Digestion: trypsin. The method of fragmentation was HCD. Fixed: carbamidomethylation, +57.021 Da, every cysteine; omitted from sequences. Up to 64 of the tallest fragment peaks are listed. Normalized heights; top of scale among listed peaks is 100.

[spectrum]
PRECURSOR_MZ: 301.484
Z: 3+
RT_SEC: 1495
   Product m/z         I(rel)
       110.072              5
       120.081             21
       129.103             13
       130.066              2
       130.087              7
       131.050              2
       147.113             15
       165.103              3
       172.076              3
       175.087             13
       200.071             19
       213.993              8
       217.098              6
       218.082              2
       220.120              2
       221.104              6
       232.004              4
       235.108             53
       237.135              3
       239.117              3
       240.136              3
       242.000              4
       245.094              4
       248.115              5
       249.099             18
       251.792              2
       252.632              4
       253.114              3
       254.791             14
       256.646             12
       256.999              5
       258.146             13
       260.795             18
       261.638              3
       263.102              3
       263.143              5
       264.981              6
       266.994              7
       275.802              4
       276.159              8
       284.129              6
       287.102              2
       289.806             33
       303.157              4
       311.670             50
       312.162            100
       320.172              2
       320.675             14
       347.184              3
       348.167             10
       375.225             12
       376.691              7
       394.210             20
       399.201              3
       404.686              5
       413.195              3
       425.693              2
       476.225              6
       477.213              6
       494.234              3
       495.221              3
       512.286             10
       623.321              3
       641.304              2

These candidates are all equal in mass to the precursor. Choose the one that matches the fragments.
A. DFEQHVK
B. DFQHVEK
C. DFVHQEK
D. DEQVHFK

Selected: B, DFQHVEK. Matched fragment ions of the b and y series: 4 for A, 8 for B, 5 for C and 2 for D.

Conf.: high
Peak assignments: {"imm. H": 110.07, "imm. F": 120.08, "y(1)-H2O": 129.10, "y(1)-NH3": 130.09, "y(1)": 147.11, "a(2)": 235.11, "internal HV": 237.14, "b(2)-H2O": 245.09, "y(4)++": 256.65, "y(2)-H2O": 258.15, "b(2)": 263.10, "y(6)+++": 263.14, "y(2)": 276.16, "y(5)-H2O++": 311.67, "y(5)-NH3++": 312.16, "y(5)++": 320.68, "y(3)": 375.23, "y(6)++": 394.21, "internal FQH": 413.20, "internal QHVE": 494.23, "y(4)": 512.29, "y(5)-NH3": 623.32}